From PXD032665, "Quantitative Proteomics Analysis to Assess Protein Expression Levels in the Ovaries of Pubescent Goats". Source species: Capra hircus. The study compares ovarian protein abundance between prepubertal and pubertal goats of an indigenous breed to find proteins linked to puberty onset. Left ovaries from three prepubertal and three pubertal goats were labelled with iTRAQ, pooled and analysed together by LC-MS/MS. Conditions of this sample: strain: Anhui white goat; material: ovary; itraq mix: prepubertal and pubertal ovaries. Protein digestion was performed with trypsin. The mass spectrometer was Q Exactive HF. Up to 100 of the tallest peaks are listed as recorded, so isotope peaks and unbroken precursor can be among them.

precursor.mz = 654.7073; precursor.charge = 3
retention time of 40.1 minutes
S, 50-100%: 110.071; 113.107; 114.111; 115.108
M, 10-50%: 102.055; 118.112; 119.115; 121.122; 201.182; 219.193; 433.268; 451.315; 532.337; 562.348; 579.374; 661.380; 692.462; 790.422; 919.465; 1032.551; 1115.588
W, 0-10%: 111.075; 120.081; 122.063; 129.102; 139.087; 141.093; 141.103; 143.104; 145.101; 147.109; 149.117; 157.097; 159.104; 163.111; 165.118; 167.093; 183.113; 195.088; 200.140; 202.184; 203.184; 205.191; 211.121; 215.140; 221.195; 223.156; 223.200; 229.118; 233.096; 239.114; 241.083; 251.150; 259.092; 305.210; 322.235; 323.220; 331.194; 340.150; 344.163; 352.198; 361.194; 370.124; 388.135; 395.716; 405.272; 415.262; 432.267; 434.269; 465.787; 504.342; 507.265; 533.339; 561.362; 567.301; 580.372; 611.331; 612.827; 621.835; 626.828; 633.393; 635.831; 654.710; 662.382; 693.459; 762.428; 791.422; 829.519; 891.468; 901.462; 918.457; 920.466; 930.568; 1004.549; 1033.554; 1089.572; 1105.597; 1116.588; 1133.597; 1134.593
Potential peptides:
1) [iTRAQ8plex]-QVEEELTHLQK[iTRAQ8plex] [99%]
Modifications: an iTRAQ 8-plex tag on the N-terminus and an iTRAQ 8-plex tag on K11
Elemental formula: C72[13C]14H144N22[15N]2O27
Matched intensity: 80%
Bond coverage: 10 of 10
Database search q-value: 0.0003
Species: Capra hircus
Stretches of unproven order: none
Matched peaks:
* 451.315 = y1
* 579.374 = y2
* 692.462 = y3
* 829.519 = y4
* 415.262 = y4++
* 930.568 = y5
* 465.787 = y5++
* 433.268 = b1
* 532.337 = b2
* 661.380 = b3
* 790.422 = b4
* 919.465 = b5
* 1032.551 = b6
* 1133.597 = b7
* 635.831 = b8++
* 561.362 = y2-H2O
* 562.348 = y2-NH3
* 901.462 = b5-H2O
* 1115.588 = b7-H2O
* 626.828 = b8-H2O++
* 405.272 = a1
* 504.342 = a2
* 633.393 = a3
* 762.428 = a4
* 891.468 = a5
* 1004.549 = a6
* 1105.597 = a7
* 654.710 = prec+++
* 215.140 = internal LT
* 223.156 = internal HL-CO
* 229.118 = internal VE
* 239.114 = internal TH
* 241.083 = internal EE-H2O
* 251.150 = internal HL
* 259.092 = internal EE
* 352.198 = internal LTH
* 370.124 = internal EEE-H2O
* 388.135 = internal EEE
* 102.055 = immonium E
* 110.071 = immonium H
* 305.210 = whole tag
* 113.107 = tag reporter
* 114.111 = tag reporter
* 115.108 = tag reporter
* 118.112 = tag reporter
* 119.115 = tag reporter
* 121.122 = tag reporter
* 111.075 = immonium H iso1
* 434.269 = b1 iso1
* 533.339 = b2 iso1
* 662.382 = b3 iso1
* 791.422 = b4 iso1
* 920.466 = b5 iso1
* 1033.554 = b6 iso1
* 1116.588 = b7-H2O iso1
* 1134.593 = b7 iso1